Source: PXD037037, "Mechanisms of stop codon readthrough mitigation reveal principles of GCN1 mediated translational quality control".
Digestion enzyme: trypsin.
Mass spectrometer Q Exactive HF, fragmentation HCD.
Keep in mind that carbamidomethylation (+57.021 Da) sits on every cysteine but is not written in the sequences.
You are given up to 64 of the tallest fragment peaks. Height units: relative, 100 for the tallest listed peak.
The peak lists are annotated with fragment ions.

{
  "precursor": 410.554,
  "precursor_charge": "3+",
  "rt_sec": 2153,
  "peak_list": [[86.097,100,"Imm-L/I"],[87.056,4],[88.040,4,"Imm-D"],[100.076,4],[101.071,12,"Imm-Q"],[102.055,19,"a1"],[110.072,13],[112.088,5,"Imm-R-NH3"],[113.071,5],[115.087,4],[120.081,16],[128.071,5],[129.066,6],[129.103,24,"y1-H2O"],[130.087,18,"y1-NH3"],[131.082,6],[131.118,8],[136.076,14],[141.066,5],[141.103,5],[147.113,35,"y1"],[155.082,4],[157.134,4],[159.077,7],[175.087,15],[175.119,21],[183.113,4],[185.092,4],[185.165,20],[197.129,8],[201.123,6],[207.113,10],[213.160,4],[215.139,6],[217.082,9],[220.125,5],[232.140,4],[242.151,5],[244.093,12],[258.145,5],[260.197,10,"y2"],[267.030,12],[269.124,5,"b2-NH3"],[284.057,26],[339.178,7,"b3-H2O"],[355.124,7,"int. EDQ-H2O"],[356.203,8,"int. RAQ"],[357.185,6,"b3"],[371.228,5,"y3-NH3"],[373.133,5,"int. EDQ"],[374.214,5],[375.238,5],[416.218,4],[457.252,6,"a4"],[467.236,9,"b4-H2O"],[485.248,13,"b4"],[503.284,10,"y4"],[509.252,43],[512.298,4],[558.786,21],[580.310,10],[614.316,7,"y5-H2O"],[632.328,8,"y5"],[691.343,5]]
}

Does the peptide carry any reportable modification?
No.

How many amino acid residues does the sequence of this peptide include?
10 residues in total.

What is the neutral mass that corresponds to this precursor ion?
Computed: 1228.640 Da. Method: (m/z − 1.00728) × 3.

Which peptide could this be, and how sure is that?
ERAQLEDQIK
Assignment confidence: 99%

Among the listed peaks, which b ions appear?
b3 and b4.